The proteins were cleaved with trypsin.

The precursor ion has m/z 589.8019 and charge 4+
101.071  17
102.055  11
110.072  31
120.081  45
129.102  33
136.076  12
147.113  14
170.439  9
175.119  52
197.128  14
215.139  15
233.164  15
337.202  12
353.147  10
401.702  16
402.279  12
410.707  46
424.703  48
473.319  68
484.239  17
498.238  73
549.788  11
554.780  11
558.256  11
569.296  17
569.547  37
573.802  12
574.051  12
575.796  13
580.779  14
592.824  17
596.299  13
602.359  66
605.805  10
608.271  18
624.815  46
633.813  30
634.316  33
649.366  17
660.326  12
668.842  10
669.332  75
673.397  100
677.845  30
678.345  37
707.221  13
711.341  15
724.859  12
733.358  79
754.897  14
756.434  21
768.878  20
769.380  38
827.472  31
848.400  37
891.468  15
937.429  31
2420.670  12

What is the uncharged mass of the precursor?
Evaluating 4 × (m/z − 1.00728) gives 2355.178 Da.

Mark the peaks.
175.12 y1 +R; 402.28 y3 +VK; 473.32 y4 +A; 602.36 y5 +E; 673.40 y6 +A; 337.20 y6++; 891.47 y8 +AM(ox); 624.82 y12++; 754.90 y14++ +FI; 711.34 b6; 848.40 b7 +H; 424.70 b7++; 498.24 b8++ +F; 554.78 b9++ +I; 633.81 b11++ +TG; 669.33 b12++ +A; 733.36 b13++ +Q; 768.88 b14++ +A; 756.43 y7-CH4SO; 827.47 y8-CH4SO; 592.82 y12-CH4SO++; 596.30 b10-H2O++; 660.33 b12-H2O++; 102.06 a1; 573.80 p-CH4SO++++; 197.13 int(IT-H2O); 215.14 int(IT); 101.07 immonium Q; 110.07 immonium H; 120.08 immonium F; 574.05 p-CH4SO++++ M+1; 634.32 b11++ M+1

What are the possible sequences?
EAPREQHFITGAQAM(ox)AEAVKR - 99%

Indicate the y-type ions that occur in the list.
y1, y3, y4, y5, y6, y8, y12 and y14.

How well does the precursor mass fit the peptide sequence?
Expected m/z 589.8011; deviation +1.3 ppm.

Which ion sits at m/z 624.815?
Ion y12++ is the peak at m/z 624.815: the last 12 residues (TGAQAMAEAVKR), charge 2+.

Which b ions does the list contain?
b6, b7, b8, b9, b11, b12, b13 and b14.